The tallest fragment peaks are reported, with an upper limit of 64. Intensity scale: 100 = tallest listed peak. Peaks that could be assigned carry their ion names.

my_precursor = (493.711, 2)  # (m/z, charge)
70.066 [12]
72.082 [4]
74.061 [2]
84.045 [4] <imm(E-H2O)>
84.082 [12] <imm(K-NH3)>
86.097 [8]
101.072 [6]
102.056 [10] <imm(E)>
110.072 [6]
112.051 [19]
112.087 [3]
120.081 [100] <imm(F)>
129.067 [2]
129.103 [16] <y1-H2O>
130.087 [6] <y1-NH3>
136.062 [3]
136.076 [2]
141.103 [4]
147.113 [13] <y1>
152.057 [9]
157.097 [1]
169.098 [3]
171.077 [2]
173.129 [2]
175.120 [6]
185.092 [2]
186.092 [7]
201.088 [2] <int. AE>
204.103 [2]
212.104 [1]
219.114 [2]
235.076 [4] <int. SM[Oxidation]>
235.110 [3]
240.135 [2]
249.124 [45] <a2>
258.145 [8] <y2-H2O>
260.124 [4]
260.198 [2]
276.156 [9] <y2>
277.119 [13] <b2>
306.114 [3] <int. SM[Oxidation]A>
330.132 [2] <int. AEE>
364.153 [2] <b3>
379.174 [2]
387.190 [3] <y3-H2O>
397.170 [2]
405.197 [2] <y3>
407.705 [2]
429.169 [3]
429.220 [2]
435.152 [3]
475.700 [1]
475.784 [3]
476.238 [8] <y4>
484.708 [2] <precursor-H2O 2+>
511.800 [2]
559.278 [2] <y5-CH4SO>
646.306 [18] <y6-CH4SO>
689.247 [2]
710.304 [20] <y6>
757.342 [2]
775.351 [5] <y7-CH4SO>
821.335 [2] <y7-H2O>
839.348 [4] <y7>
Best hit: FESM[Oxidation]AEEK
Match confidence: high, 99%
Modifications: oxidation on M4
Molecular formula: C41H63N9O17S
Theoretical neutral mass: 985.4063 Da

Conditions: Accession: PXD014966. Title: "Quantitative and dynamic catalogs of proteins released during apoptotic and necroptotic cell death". Origin (species): Homo sapiens. Sample conditions: time: 1 h; method: label-free. Proteins were subjected to digestion with trypsin. MS/MS fragmentation: HCD.